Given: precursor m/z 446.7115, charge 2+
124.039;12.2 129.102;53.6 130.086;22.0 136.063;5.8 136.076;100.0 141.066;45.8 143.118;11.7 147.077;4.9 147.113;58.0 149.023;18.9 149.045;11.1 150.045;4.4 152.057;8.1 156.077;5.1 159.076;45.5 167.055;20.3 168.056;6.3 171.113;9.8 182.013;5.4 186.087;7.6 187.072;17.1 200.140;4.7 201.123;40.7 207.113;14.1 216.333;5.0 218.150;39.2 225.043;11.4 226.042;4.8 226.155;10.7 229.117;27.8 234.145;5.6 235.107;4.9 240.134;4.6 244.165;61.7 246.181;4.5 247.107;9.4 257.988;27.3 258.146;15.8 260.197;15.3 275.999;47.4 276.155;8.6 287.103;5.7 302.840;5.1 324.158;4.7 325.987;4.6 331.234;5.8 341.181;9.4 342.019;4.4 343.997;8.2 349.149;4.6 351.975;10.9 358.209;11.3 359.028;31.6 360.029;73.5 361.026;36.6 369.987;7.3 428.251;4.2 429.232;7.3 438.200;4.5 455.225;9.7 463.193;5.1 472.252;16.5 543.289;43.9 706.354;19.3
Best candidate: GEYANNPK (0.99)
Chemical formula: C38H57N11O14 | Matched intensity: 42% | Bond coverage: 6 of 7 | Observed mass: 891.408 Da | Order not shown by the fragments: G1-E2
Interpreted peaks:
124.039;12.2(?) 129.102;53.6(y1-H2O+) 130.086;22.0(y1-NH3+) 136.063;5.8(?) 136.076;100.0(Imm-Y) 141.066;45.8(?) 143.118;11.7(?) 147.077;4.9(?) 147.113;58.0(y1+) 149.023;18.9(?) 149.045;11.1(?) 150.045;4.4(?) 152.057;8.1(?) 156.077;5.1(?) 159.076;45.5(a2+) 167.055;20.3(?) 168.056;6.3(?) 171.113;9.8(?) 182.013;5.4(?) 186.087;7.6(?) 187.072;17.1(b2+) 200.140;4.7(?) 201.123;40.7(?) 207.113;14.1(?) 216.333;5.0(?) 218.150;39.2(?) 225.043;11.4(?) 226.042;4.8(?) 226.155;10.7(y2-H2O+) 229.117;27.8(?) 234.145;5.6(?) 235.107;4.9(?) 240.134;4.6(?) 244.165;61.7(y2+) 246.181;4.5(?) 247.107;9.4(?) 257.988;27.3(?) 258.146;15.8(?) 260.197;15.3(?) 275.999;47.4(?) 276.155;8.6(?) 287.103;5.7(?) 302.840;5.1(?) 324.158;4.7(?) 325.987;4.6(?) 331.234;5.8(?) 341.181;9.4(y3-NH3+) 342.019;4.4(?) 343.997;8.2(?) 349.149;4.6(internal YAN) 351.975;10.9(?) 358.209;11.3(y3+) 359.028;31.6(?) 360.029;73.5(?) 361.026;36.6(?) 369.987;7.3(?) 428.251;4.2(?) 429.232;7.3(?) 438.200;4.5(precursor-NH3++) 455.225;9.7(y4-NH3+) 463.193;5.1(internal YANN) 472.252;16.5(y4+) 543.289;43.9(y5+) 706.354;19.3(y6+)

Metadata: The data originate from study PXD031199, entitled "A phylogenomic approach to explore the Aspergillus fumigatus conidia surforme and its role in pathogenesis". Digestion: trypsin. Acquisition was done on Q Exactive HF.